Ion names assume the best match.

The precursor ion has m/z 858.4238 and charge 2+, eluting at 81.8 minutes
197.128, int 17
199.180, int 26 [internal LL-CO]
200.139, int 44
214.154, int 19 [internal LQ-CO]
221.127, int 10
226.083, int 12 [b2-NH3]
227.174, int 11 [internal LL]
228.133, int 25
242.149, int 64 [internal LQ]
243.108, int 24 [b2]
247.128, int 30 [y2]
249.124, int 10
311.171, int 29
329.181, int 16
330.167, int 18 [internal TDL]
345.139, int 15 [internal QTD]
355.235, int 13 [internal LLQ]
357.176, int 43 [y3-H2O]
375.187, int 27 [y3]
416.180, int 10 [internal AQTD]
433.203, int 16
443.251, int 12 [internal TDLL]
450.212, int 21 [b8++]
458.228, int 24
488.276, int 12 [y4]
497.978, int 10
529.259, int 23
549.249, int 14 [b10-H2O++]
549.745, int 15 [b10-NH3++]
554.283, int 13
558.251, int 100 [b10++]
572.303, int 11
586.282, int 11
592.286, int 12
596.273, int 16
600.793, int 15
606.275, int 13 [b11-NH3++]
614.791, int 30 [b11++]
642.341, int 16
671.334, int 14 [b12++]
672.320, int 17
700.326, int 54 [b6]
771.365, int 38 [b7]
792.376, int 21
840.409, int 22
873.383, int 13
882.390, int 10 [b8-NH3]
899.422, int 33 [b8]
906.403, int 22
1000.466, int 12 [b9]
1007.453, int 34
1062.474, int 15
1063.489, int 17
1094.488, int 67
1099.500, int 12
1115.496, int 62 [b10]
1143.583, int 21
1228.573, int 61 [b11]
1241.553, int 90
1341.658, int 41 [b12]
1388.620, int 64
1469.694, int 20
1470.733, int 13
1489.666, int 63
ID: NQKDDVAQTDLLQID
How sure: 99%
Modifications: none
Formula: C71H118N20O29
Calculated monoisotopic mass: 1714.8374 Da
Mass error: -2.5 ppm
Bonds covered: 9 of 14
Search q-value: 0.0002
Protein's organism: Homo sapiens

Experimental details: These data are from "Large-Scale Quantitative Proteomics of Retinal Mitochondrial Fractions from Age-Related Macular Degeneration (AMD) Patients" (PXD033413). The sample was prepared from Homo sapiens. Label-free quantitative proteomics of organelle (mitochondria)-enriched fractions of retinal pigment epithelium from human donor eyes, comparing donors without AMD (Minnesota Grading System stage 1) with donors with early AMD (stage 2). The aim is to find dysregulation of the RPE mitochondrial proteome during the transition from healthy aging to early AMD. Experimental condition: material: retinal pigment epithelium, organelle-enriched fraction; clinical group: early AMD (Minnesota Grading System stage 2). Digestion: trypsin. The experiment used Orbitrap Fusion Lumos as its mass spectrometer.